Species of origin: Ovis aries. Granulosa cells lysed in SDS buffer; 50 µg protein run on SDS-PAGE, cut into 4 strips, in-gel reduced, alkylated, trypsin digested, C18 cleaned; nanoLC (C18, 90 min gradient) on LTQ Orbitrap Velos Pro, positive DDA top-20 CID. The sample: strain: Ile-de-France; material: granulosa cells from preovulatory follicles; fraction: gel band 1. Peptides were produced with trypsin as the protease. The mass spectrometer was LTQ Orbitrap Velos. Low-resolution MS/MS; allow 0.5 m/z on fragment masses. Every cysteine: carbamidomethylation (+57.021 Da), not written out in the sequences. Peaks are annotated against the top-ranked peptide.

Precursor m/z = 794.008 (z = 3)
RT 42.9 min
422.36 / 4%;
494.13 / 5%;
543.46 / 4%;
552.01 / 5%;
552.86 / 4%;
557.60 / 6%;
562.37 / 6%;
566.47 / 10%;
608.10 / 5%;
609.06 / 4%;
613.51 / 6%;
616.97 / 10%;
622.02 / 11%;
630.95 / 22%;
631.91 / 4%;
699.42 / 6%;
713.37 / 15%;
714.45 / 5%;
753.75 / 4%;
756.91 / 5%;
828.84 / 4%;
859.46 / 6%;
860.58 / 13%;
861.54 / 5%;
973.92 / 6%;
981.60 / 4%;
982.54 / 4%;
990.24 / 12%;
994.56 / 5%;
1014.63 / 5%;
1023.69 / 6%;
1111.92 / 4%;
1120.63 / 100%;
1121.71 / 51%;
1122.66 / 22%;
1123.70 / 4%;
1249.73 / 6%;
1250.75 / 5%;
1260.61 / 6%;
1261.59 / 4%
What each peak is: y(4) at 422.36; y(7) +GYA at 713.37; y(8) +F at 860.58; y(9) +Y at 1023.69; y(10) +P at 1120.63; y(11) +E at 1249.73; y(17)++ at 990.24; b(5) at 562.37; b(9) at 994.56; b(10)++ +H at 566.47; b(11) +E at 1260.61; b(11)++ at 630.95; b(11)-H2O++ at 622.02; y(7) isotope at 714.45; y(8) isotope at 861.54; y(10) isotope at 1121.71; y(11) isotope at 1250.75; b(11) isotope at 1261.59
Candidate peptides:
1. GTDKCACSNHEPYFGYAGAFK (prob. 99%)
Calculated monoisotopic mass: 2379.0049 Da | Cleavages seen: 9 of 20 | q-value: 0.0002 | Residues the ladder does not order: G1-K4, A6-N9, G15-A17, G18-K21